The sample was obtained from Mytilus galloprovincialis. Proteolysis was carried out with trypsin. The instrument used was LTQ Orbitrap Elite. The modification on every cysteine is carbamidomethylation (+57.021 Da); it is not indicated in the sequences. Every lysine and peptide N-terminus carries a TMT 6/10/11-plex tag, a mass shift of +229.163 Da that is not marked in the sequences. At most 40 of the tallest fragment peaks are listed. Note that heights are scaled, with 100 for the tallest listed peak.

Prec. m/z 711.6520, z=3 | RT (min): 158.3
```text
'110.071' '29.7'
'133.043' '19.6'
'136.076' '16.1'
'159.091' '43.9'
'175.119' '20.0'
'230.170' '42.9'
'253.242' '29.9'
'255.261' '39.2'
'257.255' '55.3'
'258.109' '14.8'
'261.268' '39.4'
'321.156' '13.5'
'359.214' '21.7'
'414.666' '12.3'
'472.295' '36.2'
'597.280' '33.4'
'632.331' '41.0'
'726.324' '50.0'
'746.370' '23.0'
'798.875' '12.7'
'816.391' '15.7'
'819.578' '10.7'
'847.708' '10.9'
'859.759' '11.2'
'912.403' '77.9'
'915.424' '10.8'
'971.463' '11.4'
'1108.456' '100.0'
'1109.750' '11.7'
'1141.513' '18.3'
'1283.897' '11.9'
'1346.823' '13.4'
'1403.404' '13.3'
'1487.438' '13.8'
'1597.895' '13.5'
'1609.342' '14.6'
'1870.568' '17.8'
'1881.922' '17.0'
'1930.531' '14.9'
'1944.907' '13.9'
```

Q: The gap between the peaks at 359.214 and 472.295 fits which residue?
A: Difference 113.081, in line with leucine or isoleucine (L/I) (residue mass 113.084).

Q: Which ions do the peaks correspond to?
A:
y1 +R 175.119
y4 +QMY 597.280
y5 +E 726.324
y6 +W 912.403
b1 +E 359.214
b2 +L 472.295
b3 +C 632.331
b4 +N 746.370
b7 +SCD 1108.456
y2-NH3 321.156
int. EQ 258.109
C(cam) immonium 133.043
Y immonium 136.076
W immonium 159.091
whole tag 230.170

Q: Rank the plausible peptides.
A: {"ELCNSCDLWEQMYR": 0.99}